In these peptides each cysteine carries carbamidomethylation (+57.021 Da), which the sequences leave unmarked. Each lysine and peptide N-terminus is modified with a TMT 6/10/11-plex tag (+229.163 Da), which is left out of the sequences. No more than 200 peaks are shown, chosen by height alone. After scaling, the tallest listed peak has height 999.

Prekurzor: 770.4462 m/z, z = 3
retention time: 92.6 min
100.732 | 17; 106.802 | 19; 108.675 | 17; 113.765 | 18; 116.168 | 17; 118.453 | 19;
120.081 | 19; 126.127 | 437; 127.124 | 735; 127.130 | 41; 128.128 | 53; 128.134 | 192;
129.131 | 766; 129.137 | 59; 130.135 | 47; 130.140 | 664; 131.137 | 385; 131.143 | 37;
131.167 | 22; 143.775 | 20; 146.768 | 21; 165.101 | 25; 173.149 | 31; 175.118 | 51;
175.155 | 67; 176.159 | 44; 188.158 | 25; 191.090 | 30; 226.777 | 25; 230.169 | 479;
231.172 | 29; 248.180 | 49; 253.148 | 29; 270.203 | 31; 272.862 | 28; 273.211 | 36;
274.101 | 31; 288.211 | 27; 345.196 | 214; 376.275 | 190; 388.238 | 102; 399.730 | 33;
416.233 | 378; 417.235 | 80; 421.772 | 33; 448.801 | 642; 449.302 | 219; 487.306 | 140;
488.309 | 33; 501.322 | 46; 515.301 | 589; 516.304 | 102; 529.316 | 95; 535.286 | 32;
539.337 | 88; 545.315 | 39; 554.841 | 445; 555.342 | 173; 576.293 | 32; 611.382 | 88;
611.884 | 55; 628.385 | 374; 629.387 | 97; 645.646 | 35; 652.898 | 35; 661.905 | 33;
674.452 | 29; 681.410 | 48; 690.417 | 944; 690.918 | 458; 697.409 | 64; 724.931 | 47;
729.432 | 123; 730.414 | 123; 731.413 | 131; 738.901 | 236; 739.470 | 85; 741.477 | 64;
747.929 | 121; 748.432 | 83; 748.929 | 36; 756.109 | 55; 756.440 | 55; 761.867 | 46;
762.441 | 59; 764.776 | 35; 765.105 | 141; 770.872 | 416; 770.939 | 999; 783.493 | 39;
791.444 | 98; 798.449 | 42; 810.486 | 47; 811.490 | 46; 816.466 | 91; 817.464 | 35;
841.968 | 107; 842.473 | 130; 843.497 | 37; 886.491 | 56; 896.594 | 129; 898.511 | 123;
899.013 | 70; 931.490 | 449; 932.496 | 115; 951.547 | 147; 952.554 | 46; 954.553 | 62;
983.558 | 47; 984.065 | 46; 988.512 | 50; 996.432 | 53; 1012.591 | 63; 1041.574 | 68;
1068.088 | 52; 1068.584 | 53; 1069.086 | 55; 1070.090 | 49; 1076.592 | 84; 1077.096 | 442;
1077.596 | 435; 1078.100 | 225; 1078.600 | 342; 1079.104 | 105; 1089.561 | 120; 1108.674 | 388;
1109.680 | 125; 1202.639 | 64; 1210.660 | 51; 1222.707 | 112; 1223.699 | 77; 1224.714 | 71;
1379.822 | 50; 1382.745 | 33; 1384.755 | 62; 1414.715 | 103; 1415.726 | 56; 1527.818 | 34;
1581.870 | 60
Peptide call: DAVITSNGTLPDKYK
P(correct): 99%
PTMs: only the fixed ones | Monoisotopic mass: 2308.3247 Da | Bond coverage: 13 of 14 | Neutral mass: 2308.317 Da | Order not shown by the fragments: P11-D12
Assigned peaks:
y1: 376.275
y2: 539.337
y3: 896.594
y3(2+): 448.801
y5: 1108.674
y5(2+): 554.841
y6(2+): 611.382
y7(2+): 661.905
y8: 1379.822
y8(2+): 690.417
b1: 345.196
b2: 416.233
b3: 515.301
b4: 628.385
b5: 729.432
b6: 816.466
y7-18(2+): 652.898
y8-18(2+): 681.410
b6-18: 798.449
a2: 388.238
a3: 487.306
prec-17(3+): 764.776
whole tag: 230.169
tag reporter: 126.127
tag reporter: 127.124
tag reporter: 127.130
tag reporter: 128.128
tag reporter: 128.134
tag reporter: 129.131
tag reporter: 129.137
tag reporter: 130.135
tag reporter: 130.140
tag reporter: 131.137
tag reporter: 131.143
whole tag+i: 231.172
b2+i: 417.235
y3(2+)+i: 449.302
a3+i: 488.309
b3+i: 516.304
y5(2+)+i: 555.342
y6(2+)+i: 611.884
b4+i: 629.387
y8(2+)+i: 690.918
b6+i: 817.464
y5+i: 1109.680

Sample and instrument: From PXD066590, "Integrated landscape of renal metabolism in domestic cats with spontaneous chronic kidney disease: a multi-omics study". Organism of origin: Felis catus. The sample: material: kidney cortex. Digestion enzyme: trypsin. Mass spectrometer used: Orbitrap Fusion Lumos.